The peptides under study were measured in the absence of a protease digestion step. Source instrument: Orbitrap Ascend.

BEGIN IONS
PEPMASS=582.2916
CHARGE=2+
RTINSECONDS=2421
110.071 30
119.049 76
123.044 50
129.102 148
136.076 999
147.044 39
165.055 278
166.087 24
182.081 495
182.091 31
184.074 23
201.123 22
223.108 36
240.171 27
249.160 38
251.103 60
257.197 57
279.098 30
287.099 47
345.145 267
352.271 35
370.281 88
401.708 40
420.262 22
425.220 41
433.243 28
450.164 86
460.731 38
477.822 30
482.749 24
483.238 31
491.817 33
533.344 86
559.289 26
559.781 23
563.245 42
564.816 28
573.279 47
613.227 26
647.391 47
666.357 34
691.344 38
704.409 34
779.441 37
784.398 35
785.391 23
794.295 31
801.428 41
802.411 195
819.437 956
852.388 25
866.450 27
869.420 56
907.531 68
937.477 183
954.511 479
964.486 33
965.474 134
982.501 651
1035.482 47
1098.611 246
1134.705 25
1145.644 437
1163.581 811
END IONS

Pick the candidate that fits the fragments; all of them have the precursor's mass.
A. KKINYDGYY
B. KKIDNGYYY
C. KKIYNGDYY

Choice C (KKIYNGDYY).

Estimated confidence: very high, 99%
Assignments: 136.076 = immonium Y | 182.081 = y1 | 240.171 = b2-17 | 251.103 = DY-28 internal | 257.197 = b2 | 279.098 = DY internal | 287.099 = NGD internal | 345.145 = y2 | 352.271 = b3-18 | 370.281 = b3 | 401.708 = b7-17^2+ | 450.164 = YNGD internal | 482.749 = b8-18^2+ | 483.238 = b8-17^2+ | 533.344 = b4 | 613.227 = y5-18 | 647.391 = b5 | 704.409 = b6 | 794.295 = y6 | 801.428 = b7-18 | 802.411 = b7-17 | 819.437 = b7 | 954.511 = a8 | 964.486 = b8-18 | 965.474 = b8-17 | 982.501 = b8 | 1035.482 = y8 | 1163.581 = parent